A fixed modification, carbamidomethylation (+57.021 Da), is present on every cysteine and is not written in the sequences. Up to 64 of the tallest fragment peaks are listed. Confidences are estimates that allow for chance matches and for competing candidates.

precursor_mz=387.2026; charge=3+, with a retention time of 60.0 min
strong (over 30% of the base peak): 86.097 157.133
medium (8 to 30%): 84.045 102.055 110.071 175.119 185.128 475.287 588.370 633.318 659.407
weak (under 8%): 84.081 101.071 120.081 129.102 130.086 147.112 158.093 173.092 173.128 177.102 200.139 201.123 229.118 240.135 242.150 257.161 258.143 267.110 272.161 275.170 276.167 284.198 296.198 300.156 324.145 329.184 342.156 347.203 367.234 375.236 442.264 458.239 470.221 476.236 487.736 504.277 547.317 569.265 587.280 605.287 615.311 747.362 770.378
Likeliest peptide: ALVEAAEEATR - almost certain
Molecular formula: C48H82N14O19
Mass error: -1.8 ppm
Share of listed intensity explained: 56%
From protein: E3 ubiquitin-protein ligase TRIM56 (Trim56, Q80VI1)
Organism: Mus musculus
What each peak is:
  84.045 Imm-E-H2O
  86.097 Imm-L/I
  102.055 Imm-E
  157.133 a2
  158.093 y1-NH3
  173.092 internal AT
  175.119 y1
  185.128 b2
  201.123 internal VE-CO
  229.118 internal VE
  276.167 y2
  284.198 b3
  300.156 internal VEA
  347.203 y3
  458.239 y4-H2O
  587.280 y5-H2O
  605.287 y5
  747.362 y7

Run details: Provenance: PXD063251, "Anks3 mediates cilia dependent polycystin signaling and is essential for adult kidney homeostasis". The sample comes from Mus musculus. Recorded for this sample: strain: Pkd1 flox/flox; Pax8rtTA; TetOCre; material: primary kidney cell culture; extract: anti-Anks3 immunoprecipitate, 75 kDa gel band. Digestion enzyme: trypsin. Note that the instrument was Q Exactive Plus.